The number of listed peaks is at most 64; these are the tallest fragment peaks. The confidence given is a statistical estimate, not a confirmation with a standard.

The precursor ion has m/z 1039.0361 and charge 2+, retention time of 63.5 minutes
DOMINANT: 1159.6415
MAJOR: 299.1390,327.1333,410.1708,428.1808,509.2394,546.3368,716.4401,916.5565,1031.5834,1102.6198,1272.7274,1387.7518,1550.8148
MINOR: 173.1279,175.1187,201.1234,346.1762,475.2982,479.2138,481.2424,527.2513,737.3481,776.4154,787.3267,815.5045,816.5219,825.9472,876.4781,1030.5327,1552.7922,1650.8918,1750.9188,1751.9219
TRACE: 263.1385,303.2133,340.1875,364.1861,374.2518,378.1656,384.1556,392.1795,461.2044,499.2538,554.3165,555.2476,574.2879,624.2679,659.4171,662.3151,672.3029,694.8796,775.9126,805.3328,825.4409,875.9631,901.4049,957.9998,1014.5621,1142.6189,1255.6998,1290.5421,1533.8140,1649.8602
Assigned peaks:
mz,ion
175.1187,y1
303.2133,y2
374.2518,y3
475.2982,y4
546.3368,y5
659.4171,y6
716.4401,y7
815.5045,y8
916.5565,y9
1031.5834,y10
1102.6198,y11
1159.6415,y12
1272.7274,y13
1387.7518,y14
1550.8148,y15
775.9126,y15++
825.4409,y16++
1750.9188,y17
875.9631,y17++
327.1333,b2
428.1808,b3
527.2513,b4
805.3328,b6
1014.5621,y10-NH3
1142.6189,y12-NH3
1255.6998,y13-NH3
410.1708,b3-H2O
509.2394,b4-H2O
672.3029,b5-H2O
787.3267,b6-H2O
299.1390,a2
499.2538,a4
173.1279,int. TV-CO
201.1234,int. TV
263.1385,int. VY
346.1762,int. YTV-H2O
364.1861,int. YTV
378.1656,int. VYD
392.1795,int. YDL
479.2138,int. TVYD
1751.9219,y17 iso1
Interpretation: YYTVYDLGADTVGIATAKR
Confidence in the match: very strong, 99%
Modifications: none; Precursor mass error: +2.3 ppm; Matched intensity: 88%; Bond coverage: 17 of 18; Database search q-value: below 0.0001

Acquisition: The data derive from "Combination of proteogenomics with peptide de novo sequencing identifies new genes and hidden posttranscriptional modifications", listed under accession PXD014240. The sample was taken from Sordaria macrospora. Recorded for this sample: strain: R19027 (wild type); genotype: wild type; genome: PRJNA391581; material: mycelium; time: 7 days; medium: BMM liquid medium; method: trypsin digestion, pH 8. The digesting enzyme was trypsin.